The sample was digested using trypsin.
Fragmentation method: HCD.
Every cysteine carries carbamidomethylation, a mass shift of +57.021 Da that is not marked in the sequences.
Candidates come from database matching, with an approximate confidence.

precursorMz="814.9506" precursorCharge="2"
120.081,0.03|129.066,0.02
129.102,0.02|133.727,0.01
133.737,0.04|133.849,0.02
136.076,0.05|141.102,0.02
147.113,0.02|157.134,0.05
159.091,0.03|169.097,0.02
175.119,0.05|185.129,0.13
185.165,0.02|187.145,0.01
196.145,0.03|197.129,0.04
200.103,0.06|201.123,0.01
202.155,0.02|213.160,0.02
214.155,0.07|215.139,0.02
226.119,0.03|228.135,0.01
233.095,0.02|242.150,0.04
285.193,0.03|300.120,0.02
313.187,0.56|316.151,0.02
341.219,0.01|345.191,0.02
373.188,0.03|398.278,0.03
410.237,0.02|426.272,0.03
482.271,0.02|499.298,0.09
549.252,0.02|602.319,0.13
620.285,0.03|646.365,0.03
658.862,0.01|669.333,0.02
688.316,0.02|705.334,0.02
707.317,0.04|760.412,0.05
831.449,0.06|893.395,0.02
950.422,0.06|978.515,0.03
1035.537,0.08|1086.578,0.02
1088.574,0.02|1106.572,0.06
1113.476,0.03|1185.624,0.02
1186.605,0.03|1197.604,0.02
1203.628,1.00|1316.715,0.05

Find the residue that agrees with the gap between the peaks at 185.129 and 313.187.
Gap: 128.058 | Match: glutamine (Q) | Residue mass: 128.059

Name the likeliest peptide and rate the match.
LAQIPAGFANFPAGVR
Probability: 99%
Runners-up: none in contention

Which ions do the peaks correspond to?
120.081 Imm-F, 129.066 AG internal, 141.102 PA-CO internal, 157.134 a2+, 169.097 PA internal, 175.119 y1+, 185.129 b2+, 200.103 AQ internal, 214.155 QI-CO internal, 226.119 PAG internal, 228.135 AGV internal, 242.150 QI internal, 285.193 a3+, 313.187 b3+, 373.188 PAGF internal, 398.278 a4+, 426.272 b4+, 482.271 y5-NH3+, 499.298 y5+, 602.319 y12++, 646.365 y6+, 658.862 y13++, 760.412 y7+, 831.449 y8+, 978.515 y9+, 1035.537 y10+, 1106.572 y11+, 1186.605 y12-NH3+, 1203.628 y12+, 1316.715 y13+

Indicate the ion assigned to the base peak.
The signal at m/z 1203.628 is annotated y12+: the last 12 residues (PAGFANFPAGVR), charge 1+.